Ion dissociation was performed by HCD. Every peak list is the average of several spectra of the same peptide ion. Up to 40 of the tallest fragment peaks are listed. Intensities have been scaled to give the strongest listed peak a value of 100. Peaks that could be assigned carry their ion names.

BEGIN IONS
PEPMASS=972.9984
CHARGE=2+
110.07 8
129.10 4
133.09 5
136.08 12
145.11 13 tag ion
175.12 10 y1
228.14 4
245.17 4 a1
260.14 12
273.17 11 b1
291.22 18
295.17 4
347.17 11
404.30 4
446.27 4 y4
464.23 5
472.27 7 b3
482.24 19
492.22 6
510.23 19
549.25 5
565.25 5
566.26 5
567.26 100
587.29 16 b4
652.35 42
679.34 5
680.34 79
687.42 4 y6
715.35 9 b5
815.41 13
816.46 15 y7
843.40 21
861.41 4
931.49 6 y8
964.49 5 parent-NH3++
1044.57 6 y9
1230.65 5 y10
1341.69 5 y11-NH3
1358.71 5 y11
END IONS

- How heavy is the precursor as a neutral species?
  Multiplying (m/z − 1.00728) by 2 gives a neutral mass of 1943.982 Da.

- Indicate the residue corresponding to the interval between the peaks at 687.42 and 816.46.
  Here the gap is 129.04, a match for glutamate (E) with its residue mass of 129.04.

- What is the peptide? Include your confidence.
  [iTRAQ4plex]-QAQDQWLDEQLSIAR (confidence 99%)

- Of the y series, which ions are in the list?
  y1, y4, y6, y7, y8, y9, y10 and y11.

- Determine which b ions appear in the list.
  b1, b3, b4 and b5.

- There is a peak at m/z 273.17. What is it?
  Peak m/z 273.17 -> b1: the first residue (Q), charge 1+.